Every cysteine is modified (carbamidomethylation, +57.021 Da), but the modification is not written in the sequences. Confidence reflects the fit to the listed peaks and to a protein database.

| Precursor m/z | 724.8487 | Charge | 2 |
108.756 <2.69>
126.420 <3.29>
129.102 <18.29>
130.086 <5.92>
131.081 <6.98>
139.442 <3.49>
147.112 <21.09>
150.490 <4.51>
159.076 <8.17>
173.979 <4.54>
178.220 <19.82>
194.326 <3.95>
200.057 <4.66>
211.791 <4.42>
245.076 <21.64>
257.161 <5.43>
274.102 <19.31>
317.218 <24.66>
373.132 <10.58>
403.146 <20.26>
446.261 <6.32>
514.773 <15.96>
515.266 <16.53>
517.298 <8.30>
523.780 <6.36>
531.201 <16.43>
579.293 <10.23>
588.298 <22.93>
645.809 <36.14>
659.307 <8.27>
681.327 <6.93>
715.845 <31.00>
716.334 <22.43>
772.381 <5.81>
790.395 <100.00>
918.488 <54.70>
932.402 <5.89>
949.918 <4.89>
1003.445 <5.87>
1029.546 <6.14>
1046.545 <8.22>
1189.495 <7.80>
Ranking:
1. SADEQKGSEAEGLK (confident)
Modified residues: none; Precursor mass error: +2.6 ppm; Explained intensity: 86%; Cleavages seen: 11 of 13; Neutral mass: 1447.683 Da
Identified fragments:
147.112  y1
317.218  y3
446.261  y4
517.298  y5
790.395  y8
918.488  y9
1046.545  y10
523.780  y10^2+
588.298  y11^2+
645.809  y12^2+
681.327  y13^2+
159.076  b2
274.102  b3
403.146  b4
531.201  b5
659.307  b6
932.402  b9
1003.445  b10
1189.495  b12
129.102  y1-H2O
130.086  y1-NH3
772.381  y8-H2O
514.773  y10-H2O^2+
515.266  y10-NH3^2+
579.293  y11-H2O^2+
131.081  a2
715.845  precursor-H2O^2+
245.076  int. DE
257.161  int. QK
373.132  int. DEQ

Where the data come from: Conditions of this sample: run type: standard; material: synthetic tryptic peptide pool. Instrument: Orbitrap Fusion ETD, HCD. Source: synthetic peptides.